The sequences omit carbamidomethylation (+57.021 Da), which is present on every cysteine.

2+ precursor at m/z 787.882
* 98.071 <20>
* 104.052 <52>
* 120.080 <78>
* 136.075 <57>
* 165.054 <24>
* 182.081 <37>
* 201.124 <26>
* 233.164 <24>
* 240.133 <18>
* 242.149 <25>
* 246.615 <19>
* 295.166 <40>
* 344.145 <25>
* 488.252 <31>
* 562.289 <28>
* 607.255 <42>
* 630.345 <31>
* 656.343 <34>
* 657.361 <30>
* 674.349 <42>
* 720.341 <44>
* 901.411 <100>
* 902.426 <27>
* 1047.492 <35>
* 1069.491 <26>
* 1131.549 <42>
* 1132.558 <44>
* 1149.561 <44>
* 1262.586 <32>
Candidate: ISFGTPAPGFSSMLY (good, 90%)
Monoisotopic mass: 1573.7487 Da | Share of listed intensity explained: 68% | Cleavages seen: 6 of 14 | Source protein: Helicase MOV-10 (MOV10, Q9HCE1) | Precursor neutral mass: 1573.749 Da | Order not shown by the fragments: I1-S2, F3-T5, P6-A7, P8-S12
Peak labels: {"Imm-M": 104.05, "Imm-F": 120.08, "Imm-Y": 136.08, "y1": 182.08, "b2": 201.12, "y2": 295.17, "b5-H2O": 488.25, "int PGFSSM": 607.26, "b7-H2O": 656.34, "b7": 674.35, "y8": 901.41, "y10": 1069.49, "b12-H2O": 1131.55, "b12-H2O 13C": 1132.56, "b12": 1149.56, "b13-H2O": 1262.59}

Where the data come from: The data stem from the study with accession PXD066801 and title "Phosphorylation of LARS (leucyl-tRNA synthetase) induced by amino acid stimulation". The sample analysed here came from Homo sapiens. The digesting enzyme was trypsin. The instrument used was Orbitrap Eclipse.